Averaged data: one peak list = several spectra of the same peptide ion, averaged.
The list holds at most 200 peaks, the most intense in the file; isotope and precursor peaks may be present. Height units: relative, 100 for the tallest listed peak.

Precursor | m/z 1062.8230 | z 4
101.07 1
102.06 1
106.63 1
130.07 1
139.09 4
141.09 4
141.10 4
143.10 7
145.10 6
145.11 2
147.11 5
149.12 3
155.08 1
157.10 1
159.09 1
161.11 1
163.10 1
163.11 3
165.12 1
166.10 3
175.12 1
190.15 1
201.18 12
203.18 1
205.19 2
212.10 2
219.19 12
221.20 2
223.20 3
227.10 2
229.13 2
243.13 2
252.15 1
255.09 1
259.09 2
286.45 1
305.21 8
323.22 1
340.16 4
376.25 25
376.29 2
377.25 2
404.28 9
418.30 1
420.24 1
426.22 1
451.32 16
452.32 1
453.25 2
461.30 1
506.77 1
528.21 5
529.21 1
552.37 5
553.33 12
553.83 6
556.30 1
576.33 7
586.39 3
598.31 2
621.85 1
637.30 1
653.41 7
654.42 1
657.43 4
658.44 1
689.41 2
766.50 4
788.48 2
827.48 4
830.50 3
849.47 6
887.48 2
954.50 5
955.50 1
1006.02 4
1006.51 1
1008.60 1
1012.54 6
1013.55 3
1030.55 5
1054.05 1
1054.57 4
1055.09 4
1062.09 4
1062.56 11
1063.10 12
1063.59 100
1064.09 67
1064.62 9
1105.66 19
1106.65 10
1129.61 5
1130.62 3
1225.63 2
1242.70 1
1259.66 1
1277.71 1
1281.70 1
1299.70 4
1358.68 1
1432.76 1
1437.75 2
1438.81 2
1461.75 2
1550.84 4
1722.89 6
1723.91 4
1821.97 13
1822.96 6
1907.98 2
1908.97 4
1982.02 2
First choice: [+304.2054]-APLANN[+0.9840]GSVLEQSTPNK[+304.2054]WPEWDVPGGQLTTK[+304.2054]
ID confidence: likely
Other contenders: [+304.2054]-APLAN[+0.9840]NGSVLEQSTPNK[+304.2054]WPEWDVPGGQLTTK[+304.2054] (unlikely)
Species: Escherichia coli
Peaks accounted for under the best match:
- y1+, 451.32
- y2+, 552.37
- y3+, 653.41
- y4+, 766.50
- y7+, 1008.60
- y8+, 1105.66
- y8++, 553.33
- b1+, 376.25
- b3+, 586.39
- b4+, 657.43
- b8+, 1030.55
- b9+, 1129.61
- b10+, 1242.70
- b8-H2O+, 1012.54
- internal PGG, 212.10
- internal PGGQ, 340.16
- internal PGGQL, 453.25
- internal PEWD, 528.21
- Imm-Q, 101.07
- Imm-E, 102.06
- Imm-W, 159.09
- whole tag, 305.21
- b1+ isotope, 377.25
- y1+ isotope, 452.32
- internal PEWD isotope, 529.21
- y8++ isotope, 553.83
- y3+ isotope, 654.42
- b4+ isotope, 658.44
- b8-H2O+ isotope, 1013.55
- y8+ isotope, 1106.65
- b9+ isotope, 1130.62

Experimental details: organism=Escherichia coli. Fragmentation used: HCD.